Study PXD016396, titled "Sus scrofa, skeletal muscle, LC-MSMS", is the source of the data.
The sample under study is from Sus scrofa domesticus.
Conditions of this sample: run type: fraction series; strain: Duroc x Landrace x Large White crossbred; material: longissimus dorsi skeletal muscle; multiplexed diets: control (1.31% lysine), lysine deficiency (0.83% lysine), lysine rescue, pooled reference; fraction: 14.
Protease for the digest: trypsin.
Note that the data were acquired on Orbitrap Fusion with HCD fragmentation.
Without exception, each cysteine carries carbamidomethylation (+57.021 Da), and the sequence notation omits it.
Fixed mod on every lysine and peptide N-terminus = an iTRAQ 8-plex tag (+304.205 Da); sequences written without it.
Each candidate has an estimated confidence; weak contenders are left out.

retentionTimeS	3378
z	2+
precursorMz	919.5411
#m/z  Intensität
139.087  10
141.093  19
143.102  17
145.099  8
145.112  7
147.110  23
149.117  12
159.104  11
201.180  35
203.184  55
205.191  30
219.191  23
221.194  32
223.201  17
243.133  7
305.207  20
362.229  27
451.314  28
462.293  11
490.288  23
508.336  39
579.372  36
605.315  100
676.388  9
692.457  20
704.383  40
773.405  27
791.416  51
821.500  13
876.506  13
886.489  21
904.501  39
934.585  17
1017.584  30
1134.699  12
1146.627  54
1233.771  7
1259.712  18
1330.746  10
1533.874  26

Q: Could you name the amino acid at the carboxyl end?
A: Lysine (K)

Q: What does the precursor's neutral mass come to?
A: That works out to 1837.068 Da: (m/z − 1.00728) × 2.

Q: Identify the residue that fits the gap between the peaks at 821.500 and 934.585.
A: Taking the difference yields 113.085, in agreement with leucine or isoleucine (L/I), residue mass 113.084.

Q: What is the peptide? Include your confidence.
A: GQDVSILEIAGK
How sure: 99%

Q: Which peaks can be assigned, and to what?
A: 243.133 internal-LE | 362.229 b1 | 451.314 y1 | 462.293 a2 | 490.288 b2 | 508.336 y2 | 579.372 y3 | 605.315 b3 | 676.388 a4 | 692.457 y4 | 704.383 b4 | 773.405 b5-H2O | 791.416 b5 | 821.500 y5 | 876.506 a6 | 886.489 b6-H2O | 904.501 b6 | 934.585 y6 | 1017.584 b7 | 1134.699 y8 | 1146.627 b8 | 1233.771 y9 | 1259.712 b9 | 1330.746 b10

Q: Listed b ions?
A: b1, b2, b3, b4, b5, b6, b7, b8, b9 and b10.